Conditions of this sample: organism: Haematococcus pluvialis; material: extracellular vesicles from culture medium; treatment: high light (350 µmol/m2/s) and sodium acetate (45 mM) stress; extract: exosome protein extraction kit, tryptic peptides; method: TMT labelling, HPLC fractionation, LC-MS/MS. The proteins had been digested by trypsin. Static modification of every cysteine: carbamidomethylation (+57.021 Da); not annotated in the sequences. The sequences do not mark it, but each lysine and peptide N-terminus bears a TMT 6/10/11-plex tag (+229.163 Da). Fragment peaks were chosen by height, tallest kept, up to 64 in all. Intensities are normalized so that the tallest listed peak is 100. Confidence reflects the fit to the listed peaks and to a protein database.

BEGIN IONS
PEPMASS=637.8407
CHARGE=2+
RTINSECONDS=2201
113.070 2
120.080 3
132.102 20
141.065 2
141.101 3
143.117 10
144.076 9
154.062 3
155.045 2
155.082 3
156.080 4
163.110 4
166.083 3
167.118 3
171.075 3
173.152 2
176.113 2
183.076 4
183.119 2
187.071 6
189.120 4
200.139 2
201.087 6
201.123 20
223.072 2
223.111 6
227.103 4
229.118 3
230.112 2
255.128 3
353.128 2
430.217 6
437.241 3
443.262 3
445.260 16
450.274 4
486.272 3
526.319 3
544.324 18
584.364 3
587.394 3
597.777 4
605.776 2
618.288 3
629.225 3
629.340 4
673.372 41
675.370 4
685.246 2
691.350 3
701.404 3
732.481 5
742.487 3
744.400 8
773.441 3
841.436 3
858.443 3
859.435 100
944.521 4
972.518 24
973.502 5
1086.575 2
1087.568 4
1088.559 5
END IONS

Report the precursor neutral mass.
With 1.00728 as the proton mass, (m/z − 1.00728) × 2 = 1273.667 Da.

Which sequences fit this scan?
1) QSVEADINGL - 0.99

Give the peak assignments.
132.102 [y1], 183.076 [internal EA-H2O], 187.071 [internal AD], 189.120 [y2], 201.087 [internal EA], 201.123 [internal VE-CO], 229.118 [internal VE], 445.260 [b2], 526.319 [b3-H2O], 544.324 [b3], 629.340 [precursor-NH3++], 673.372 [b4], 744.400 [b5], 841.436 [b6-H2O], 859.435 [b6], 944.521 [a7], 972.518 [b7], 1086.575 [b8]

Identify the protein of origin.
Keratin, type I cytoskeletal 10 (KRT10, P13645, Homo sapiens), residues 246 to 255.

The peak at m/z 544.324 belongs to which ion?
Assignment for m/z 544.324: b3, i.e. the first 3 residues (QSV), charge 1+.

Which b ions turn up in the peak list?
b2, b3, b4, b5, b6, b7 and b8.